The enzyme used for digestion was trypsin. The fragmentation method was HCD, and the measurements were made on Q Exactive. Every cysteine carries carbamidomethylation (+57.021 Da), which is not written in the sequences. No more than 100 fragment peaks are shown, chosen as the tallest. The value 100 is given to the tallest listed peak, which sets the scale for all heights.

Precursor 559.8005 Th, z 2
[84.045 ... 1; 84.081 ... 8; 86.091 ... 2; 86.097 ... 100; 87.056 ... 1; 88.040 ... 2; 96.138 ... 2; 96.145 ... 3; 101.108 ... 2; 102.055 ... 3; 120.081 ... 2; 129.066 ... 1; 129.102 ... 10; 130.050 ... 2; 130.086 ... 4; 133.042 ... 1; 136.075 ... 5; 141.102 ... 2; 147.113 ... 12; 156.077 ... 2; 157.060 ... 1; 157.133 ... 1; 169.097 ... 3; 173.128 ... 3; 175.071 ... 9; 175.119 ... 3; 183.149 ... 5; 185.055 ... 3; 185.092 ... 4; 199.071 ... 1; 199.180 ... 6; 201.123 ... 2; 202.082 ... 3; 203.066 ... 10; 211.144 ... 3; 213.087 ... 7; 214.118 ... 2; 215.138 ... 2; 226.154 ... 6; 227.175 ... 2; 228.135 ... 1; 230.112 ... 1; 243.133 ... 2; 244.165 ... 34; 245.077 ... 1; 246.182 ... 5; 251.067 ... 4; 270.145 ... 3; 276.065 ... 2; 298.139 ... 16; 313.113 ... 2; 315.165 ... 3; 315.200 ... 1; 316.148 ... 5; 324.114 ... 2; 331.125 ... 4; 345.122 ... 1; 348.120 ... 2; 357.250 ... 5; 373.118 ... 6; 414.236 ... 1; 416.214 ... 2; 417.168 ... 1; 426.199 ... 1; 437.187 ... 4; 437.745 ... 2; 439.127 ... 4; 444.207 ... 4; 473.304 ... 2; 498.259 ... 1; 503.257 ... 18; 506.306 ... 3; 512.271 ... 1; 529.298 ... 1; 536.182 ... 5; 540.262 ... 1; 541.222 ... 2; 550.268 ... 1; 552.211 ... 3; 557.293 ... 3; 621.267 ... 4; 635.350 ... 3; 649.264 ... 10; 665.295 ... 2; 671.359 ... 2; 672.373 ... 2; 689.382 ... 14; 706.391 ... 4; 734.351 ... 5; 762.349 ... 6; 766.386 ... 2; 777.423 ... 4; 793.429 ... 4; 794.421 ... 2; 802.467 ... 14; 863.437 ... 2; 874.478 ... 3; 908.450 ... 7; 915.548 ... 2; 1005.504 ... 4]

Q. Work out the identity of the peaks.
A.
86.10  immonium L/I
244.17  y2
503.26  y8++
147.11  y1
649.26  b5
129.10  y1-H2O
84.08  immonium K-NH3
213.09  PD internal
908.45  y7
373.12  PDC internal
226.15  y2-H2O
199.18  LL-CO internal
762.35  b6
536.18  PDCY internal
136.08  immonium Y
734.35  a6
357.25  y3
183.15  a2
1005.50  y8
439.13  DCY internal
130.09  y1-NH3
621.27  a5
793.43  y6
185.09  PD-CO internal
437.19  CYL internal
211.14  b2
552.21  DCYL internal
101.11  immonium K
227.18  LL internal
88.04  immonium D
276.07  DC internal
550.27  CYLL internal
133.04  immonium C(cam)

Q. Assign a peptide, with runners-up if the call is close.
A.
1) IPDCYLLPK (confidence 0.99)

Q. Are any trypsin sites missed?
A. It has none.

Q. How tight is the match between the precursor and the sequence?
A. The m/z should be 559.7994 in theory, so the error is +2.0 ppm.